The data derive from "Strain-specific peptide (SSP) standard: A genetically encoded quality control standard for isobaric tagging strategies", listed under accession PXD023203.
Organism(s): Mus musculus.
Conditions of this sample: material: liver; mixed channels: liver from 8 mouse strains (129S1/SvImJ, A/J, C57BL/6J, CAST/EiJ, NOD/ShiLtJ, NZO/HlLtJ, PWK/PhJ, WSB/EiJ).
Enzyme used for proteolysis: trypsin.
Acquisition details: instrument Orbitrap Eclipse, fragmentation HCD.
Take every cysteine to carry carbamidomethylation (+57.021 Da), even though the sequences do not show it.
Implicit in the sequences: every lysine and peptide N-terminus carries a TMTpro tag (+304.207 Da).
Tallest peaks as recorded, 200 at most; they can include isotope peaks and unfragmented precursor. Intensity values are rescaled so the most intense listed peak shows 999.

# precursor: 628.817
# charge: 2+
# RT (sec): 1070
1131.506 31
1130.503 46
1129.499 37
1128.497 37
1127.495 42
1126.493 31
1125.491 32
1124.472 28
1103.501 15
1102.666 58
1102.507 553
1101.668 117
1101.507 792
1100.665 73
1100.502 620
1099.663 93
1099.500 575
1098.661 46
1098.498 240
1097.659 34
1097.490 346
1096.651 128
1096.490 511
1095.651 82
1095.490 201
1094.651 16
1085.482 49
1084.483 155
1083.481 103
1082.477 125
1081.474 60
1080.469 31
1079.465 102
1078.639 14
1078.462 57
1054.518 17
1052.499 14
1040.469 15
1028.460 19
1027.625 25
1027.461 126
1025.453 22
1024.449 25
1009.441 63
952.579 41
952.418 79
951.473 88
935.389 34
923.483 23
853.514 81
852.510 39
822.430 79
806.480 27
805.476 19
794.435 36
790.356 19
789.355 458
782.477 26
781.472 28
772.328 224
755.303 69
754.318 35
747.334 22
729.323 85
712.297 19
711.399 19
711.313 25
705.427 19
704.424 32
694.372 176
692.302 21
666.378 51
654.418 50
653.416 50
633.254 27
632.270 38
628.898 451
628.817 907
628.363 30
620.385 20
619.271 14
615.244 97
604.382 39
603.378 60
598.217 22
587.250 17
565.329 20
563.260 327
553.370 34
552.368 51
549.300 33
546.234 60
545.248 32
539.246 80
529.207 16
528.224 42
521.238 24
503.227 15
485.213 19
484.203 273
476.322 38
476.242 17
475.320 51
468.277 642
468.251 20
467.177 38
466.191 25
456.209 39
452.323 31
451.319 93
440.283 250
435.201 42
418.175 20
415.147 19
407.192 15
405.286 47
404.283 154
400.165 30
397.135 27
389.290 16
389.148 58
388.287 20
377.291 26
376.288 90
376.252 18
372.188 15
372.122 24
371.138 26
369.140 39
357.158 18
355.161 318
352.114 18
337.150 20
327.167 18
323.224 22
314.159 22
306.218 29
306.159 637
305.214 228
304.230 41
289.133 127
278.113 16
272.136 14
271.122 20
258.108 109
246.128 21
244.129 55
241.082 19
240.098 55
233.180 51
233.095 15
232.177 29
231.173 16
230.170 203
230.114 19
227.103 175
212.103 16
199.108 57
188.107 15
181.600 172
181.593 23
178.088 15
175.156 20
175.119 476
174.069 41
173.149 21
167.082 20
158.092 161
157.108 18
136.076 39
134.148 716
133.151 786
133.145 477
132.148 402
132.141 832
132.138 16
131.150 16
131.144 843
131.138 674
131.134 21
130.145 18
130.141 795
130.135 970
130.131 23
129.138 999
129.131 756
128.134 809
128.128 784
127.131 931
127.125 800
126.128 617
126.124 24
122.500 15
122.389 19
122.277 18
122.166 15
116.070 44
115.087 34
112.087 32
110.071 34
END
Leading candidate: YPEQEMR
ID confidence: very strong
Modified residues: only the fixed ones; Theoretical neutral mass: 1255.6192 Da; Explained intensity: 65%; Bonds covered: 6 of 6; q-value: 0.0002; From protein: Iodotyrosine deiodinase 1 (Iyd, Q9DCX8); Protein positions: 77-83; Taxon: Mus musculus
Ion assignments:
129.138,reporter
130.135,reporter
127.131,reporter
628.817,precursor²⁺
131.144,reporter
132.141,reporter
128.134,reporter
127.125,reporter
130.141,reporter
133.151,reporter
128.128,reporter
129.131,reporter
134.148,reporter
131.138,reporter
468.277,b1
306.159,y2
126.128,reporter
133.145,reporter
175.119,y1
789.355,y6
132.148,reporter
563.260,y4
355.161,internal PEQ
484.203,internal PEQE
440.283,a1
305.214,tag ion
772.328,y6-NH3
694.372,b3
158.092,y1-NH3
289.133,y2-NH3
615.244,internal PEQEM
951.473,b5
822.430,b4
546.234,y4-NH3
389.148,internal QEM
666.378,a3
435.201,y3
136.076,imm(Y)
794.435,a4
545.248,y4-H2O
112.087,imm(R-NH3)
306.218,tag ion M+1
371.138,internal QEM-H2O
126.124,reporter
923.483,a5
130.131,reporter
692.302,y5
131.134,reporter
565.329,b2
337.150,internal PEQ-H2O
418.175,y3-NH3
790.356,y6 M+1
130.145,reporter
157.108,y1-H2O
131.150,reporter
132.138,reporter